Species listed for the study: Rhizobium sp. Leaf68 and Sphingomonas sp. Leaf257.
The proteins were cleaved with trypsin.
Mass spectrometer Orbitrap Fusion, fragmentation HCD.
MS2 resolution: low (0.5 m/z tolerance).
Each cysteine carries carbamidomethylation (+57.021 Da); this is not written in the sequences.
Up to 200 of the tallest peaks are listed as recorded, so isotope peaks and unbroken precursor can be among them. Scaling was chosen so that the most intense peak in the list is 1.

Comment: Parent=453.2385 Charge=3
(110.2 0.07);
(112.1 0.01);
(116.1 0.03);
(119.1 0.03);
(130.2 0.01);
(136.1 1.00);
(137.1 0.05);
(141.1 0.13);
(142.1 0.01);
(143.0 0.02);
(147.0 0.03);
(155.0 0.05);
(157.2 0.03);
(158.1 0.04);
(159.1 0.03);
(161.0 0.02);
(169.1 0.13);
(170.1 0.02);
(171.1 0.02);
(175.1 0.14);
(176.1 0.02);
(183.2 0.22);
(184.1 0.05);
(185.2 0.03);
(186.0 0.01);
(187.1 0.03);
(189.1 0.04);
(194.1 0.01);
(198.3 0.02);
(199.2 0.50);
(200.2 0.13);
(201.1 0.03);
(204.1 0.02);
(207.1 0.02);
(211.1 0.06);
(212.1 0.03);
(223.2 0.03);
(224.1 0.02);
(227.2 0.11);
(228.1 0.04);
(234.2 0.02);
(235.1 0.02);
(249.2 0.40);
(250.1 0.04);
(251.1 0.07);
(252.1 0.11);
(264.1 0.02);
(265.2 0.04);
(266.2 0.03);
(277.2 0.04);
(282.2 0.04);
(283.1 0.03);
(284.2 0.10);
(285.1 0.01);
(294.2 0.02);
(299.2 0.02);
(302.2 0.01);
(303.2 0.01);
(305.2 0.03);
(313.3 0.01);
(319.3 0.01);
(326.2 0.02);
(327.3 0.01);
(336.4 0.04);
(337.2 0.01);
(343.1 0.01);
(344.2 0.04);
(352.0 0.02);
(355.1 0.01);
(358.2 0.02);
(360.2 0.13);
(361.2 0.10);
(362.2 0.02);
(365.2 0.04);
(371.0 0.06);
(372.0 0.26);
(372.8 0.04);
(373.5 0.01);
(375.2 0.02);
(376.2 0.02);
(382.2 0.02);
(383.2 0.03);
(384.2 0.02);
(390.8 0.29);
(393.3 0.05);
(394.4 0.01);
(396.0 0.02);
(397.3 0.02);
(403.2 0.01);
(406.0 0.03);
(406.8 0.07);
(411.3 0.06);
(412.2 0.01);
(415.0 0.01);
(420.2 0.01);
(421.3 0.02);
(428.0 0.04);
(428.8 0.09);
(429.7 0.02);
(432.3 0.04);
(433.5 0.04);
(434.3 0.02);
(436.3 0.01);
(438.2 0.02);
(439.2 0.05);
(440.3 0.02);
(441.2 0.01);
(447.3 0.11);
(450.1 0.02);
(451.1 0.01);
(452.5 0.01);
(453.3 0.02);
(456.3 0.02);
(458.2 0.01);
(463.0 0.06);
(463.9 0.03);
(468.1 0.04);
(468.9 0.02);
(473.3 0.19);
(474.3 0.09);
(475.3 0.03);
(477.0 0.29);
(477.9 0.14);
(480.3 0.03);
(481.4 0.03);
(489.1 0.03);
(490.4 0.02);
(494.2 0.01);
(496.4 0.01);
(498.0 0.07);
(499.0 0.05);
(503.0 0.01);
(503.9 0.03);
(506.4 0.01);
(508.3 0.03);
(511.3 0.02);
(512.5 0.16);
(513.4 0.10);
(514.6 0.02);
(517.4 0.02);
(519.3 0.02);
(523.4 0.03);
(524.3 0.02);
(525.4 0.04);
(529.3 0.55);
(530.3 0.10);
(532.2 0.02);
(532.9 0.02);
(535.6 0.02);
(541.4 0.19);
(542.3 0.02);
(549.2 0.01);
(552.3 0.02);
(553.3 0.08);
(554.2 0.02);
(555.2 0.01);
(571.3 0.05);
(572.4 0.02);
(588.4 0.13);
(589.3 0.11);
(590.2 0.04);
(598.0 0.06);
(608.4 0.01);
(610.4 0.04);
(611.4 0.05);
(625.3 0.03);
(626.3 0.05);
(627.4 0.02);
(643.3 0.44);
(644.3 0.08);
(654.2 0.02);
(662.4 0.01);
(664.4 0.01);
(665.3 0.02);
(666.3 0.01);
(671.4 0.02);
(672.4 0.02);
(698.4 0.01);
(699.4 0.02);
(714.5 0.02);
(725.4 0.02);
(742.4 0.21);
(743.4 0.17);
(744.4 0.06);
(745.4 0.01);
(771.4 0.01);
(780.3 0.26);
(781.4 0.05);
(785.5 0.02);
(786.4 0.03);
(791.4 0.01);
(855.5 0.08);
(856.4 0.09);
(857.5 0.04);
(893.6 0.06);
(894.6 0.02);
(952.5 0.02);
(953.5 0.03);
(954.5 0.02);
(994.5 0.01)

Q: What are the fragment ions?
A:
- y1 +R, 175.1
- y3 +AW, 432.3
- y4 +P, 529.3
- y5 +N, 643.3
- y6 +H, 780.3
- y6++, 390.8
- y7 +L, 893.6
- y9++ +ST, 541.4
- b2 +YL, 277.2
- a2, 249.2
- immonium Y, 136.1
- y4 isotope, 530.3
- y5 isotope, 644.3
- y6 isotope, 781.4
- y7 isotope, 894.6

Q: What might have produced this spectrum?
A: YLSTLHNPAWR, probability 99%

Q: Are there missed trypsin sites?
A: None.

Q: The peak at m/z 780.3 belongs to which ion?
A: The ion observed at m/z 780.3 is y6. It represents the last 6 residues (HNPAWR), charge 1+.